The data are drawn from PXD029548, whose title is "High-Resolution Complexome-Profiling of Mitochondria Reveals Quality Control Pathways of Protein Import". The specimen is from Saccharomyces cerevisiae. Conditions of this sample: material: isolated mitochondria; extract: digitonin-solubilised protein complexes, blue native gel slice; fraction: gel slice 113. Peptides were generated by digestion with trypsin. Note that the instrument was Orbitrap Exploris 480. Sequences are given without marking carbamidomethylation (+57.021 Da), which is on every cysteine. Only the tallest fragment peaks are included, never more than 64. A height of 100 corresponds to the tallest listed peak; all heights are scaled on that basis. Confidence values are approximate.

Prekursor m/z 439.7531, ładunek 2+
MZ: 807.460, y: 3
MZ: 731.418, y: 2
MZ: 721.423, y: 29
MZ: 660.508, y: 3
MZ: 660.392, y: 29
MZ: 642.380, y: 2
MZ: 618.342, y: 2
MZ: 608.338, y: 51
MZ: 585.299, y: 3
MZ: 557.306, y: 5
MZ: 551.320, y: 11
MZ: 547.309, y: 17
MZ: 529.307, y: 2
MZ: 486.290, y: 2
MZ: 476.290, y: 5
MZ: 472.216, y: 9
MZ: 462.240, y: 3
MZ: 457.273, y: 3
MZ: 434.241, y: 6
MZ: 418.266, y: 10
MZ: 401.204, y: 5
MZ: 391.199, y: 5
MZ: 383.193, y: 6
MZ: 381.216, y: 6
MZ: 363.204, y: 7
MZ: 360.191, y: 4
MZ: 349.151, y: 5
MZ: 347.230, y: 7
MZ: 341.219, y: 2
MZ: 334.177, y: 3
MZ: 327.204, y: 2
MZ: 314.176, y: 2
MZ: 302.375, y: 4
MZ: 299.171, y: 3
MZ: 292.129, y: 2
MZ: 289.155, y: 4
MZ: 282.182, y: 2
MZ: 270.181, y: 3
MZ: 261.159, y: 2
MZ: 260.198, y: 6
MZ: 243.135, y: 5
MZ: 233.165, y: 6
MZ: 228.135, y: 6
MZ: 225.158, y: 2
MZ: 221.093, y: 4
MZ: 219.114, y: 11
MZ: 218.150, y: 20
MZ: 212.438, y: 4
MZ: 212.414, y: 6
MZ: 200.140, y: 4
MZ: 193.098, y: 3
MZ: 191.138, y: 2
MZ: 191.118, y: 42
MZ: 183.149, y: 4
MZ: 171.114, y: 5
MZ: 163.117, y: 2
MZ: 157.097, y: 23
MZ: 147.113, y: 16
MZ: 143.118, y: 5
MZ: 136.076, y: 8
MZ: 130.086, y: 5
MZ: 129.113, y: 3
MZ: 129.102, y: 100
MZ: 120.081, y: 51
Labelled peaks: y1 147.113, y2 260.198, y3 347.230, y4 418.266, y5 547.309, y6 660.392, y7 807.460, b2 219.114, y1-18 129.102, y1-17 130.086, y6-18 642.380, a2 191.118, LEAS internal 401.204, imm(F) 120.081
Proposed peptide: AFLEASIK
Est. probability: 99%
Close rivals: none close
Modified residues: none
Molecular formula: C41H67N9O12
Share of listed intensity explained: 49%
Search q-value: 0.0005
Organism: Saccharomyces cerevisiae